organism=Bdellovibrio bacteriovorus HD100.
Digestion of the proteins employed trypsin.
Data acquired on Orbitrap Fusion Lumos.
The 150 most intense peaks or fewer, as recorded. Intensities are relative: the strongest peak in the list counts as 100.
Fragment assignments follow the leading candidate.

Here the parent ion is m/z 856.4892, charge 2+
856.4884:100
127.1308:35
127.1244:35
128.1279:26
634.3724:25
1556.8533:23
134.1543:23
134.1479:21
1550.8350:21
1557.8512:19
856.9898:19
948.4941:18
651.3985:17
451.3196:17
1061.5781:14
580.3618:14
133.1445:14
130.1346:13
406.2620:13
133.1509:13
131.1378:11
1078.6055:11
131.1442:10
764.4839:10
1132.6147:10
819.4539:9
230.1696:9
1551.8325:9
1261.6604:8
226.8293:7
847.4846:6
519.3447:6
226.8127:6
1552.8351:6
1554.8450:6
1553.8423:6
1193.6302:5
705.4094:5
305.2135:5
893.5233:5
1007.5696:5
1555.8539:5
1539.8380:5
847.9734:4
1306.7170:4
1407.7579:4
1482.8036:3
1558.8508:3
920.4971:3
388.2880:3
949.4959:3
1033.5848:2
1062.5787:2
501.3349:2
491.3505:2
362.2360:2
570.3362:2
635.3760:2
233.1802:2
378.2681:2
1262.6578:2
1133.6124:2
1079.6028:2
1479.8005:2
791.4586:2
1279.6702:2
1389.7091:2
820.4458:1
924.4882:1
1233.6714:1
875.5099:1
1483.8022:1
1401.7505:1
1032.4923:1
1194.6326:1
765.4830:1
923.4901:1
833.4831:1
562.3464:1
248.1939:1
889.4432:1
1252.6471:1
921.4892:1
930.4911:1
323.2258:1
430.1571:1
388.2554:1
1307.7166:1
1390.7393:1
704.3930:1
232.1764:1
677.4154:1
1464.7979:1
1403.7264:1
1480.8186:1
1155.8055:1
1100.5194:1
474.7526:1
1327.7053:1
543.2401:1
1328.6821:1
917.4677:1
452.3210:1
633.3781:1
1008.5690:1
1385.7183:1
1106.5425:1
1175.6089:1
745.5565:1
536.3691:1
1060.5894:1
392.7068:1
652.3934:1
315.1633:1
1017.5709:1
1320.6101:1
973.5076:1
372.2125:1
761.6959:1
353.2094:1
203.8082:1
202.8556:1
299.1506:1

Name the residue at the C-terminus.
K = lysine.

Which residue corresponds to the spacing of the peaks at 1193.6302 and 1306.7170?
The spacing comes out at 113.0868. That corresponds to leucine or isoleucine (L/I), residue mass 113.0841.

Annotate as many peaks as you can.
451.3196 = y1, 580.3618 = y2, 651.3985 = y3, 764.4839 = y4, 893.5233 = y5, 1007.5696 = y6, 1078.6055 = y7, 1193.6302 = y8, 1306.7170 = y9, 406.2620 = b1, 519.3447 = b2, 634.3724 = b3, 705.4094 = b4, 819.4539 = b5, 948.4941 = b6, 1061.5781 = b7, 1132.6147 = b8, 1261.6604 = b9, 562.3464 = y2-H2O, 875.5099 = y5-H2O, 1060.5894 = y7-H2O, 501.3349 = b2-H2O, 930.4911 = b6-H2O, 378.2681 = a1, 491.3505 = a2, 677.4154 = a4, 791.4586 = a5, 920.4971 = a6, 1033.5848 = a7, 1233.6714 = a9, 847.4846 = p-H2O 2+, 847.9734 = p-NH3 2+, 856.4884 = p 2+, 430.1571 = int(DANE), 305.2135 = tag ion, 127.1244 = tag reporter, 127.1308 = tag reporter, 128.1279 = tag reporter, 130.1346 = tag reporter, 131.1378 = tag reporter, 131.1442 = tag reporter, 133.1445 = tag reporter, 133.1509 = tag reporter, 134.1479 = tag reporter, 134.1543 = tag reporter, 452.3210 = y1 isotope, 635.3760 = b3 isotope, 765.4830 = y4 isotope, 856.9898 = p 2+ isotope, 949.4959 = b6 isotope, 1008.5690 = y6 isotope, 1062.5787 = b7 isotope, 1079.6028 = y7 isotope, 1133.6124 = b8 isotope, 1194.6326 = y8 isotope, 1262.6578 = b9 isotope, 1307.7166 = y9 isotope

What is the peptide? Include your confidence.
(tmtpro)-TIDANELAEK(tmtpro)
Probability: 99%

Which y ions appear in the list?
y1, y2, y3, y4, y5, y6, y7, y8 and y9.

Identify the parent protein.
Polysialic acid capsule expression protein (kpsF, Q6MPN9), residues 276 to 285.

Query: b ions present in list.
b1, b2, b3, b4, b5, b6, b7, b8 and b9.

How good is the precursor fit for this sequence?
The calculated m/z equals 856.4897; accordingly, the error equals -0.6 ppm.